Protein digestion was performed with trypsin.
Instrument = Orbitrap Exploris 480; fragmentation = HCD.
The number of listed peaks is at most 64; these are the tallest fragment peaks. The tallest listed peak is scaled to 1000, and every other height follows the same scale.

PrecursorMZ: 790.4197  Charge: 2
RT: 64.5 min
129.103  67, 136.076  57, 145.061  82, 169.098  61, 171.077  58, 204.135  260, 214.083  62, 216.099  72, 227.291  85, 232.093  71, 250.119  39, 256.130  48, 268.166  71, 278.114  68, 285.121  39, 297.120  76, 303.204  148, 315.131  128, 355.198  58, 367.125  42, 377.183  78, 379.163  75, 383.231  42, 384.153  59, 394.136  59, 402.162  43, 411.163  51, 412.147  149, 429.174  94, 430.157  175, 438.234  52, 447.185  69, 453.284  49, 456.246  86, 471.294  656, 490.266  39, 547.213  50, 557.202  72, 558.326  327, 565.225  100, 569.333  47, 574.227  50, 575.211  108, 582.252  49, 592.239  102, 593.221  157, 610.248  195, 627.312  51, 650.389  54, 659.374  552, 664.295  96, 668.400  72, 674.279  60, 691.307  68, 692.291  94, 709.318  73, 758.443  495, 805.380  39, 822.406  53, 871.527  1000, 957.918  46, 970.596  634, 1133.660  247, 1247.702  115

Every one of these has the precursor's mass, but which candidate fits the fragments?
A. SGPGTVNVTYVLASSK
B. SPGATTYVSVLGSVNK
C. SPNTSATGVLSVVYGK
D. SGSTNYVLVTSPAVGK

Pick D, SGSTNYVLVTSPAVGK.

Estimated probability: 99%
Assigned peaks:
- y2, 204.135
- y3, 303.204
- y5, 471.294
- y6, 558.326
- y7, 659.374
- y8, 758.443
- y9, 871.527
- y10, 970.596
- y11, 1133.660
- y12, 1247.702
- b2, 145.061
- b3, 232.093
- b5, 447.185
- b6, 610.248
- b7, 709.318
- b8, 822.406
- y1-H2O, 129.103
- b3-H2O, 214.083
- b4-H2O, 315.131
- b5-H2O, 429.174
- b5-NH3, 430.157
- b6-H2O, 592.239
- b6-NH3, 593.221
- b7-H2O, 691.307
- b7-NH3, 692.291
- b8-NH3, 805.380
- a6, 582.252
- PA internal, 169.098
- TN internal, 216.099
- NY-CO internal, 250.119
- SPA internal, 256.130
- PAV internal, 268.166
- NY internal, 278.114
- SPAV internal, 355.198
- NYV internal, 377.183
- TNY internal, 379.163
- NYVL internal, 490.266
- Y immonium, 136.076